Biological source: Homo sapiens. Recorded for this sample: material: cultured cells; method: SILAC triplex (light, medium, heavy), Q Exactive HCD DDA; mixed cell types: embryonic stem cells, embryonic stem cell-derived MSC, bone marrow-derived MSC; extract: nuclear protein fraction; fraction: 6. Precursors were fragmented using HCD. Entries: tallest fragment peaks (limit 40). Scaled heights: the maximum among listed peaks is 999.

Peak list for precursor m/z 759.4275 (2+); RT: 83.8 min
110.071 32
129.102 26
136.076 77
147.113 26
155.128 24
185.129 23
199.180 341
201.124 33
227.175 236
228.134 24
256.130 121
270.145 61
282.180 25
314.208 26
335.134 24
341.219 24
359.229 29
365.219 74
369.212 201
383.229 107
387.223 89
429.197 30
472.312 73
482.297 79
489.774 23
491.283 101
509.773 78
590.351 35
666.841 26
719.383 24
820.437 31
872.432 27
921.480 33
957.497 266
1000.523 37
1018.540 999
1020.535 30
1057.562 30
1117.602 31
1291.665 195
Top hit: ILSSVPTTEVSTGVK
Assignment confidence: near certain
PTMs: none | Formula: C66H116N16O24 | Precursor mass error: +3.7 ppm | Intensity explained: 68% | Bonds covered: 10 of 14 | Taxon: Homo sapiens | Neutral mass: 1516.840 Da
Peak identities: 147.113 = y1, 491.283 = y5, 590.351 = y6, 719.383 = y7, 820.437 = y8, 921.480 = y9, 1018.540 = y10, 509.773 = y10(2+), 1117.602 = y11, 1291.665 = y13, 227.175 = b2, 314.208 = b3, 129.102 = y1-H2O, 387.223 = y4-NH3, 1000.523 = y10-H2O, 383.229 = b4-H2O, 482.297 = b5-H2O, 199.180 = a2, 201.124 = int(LS), 429.197 = int(PTTE)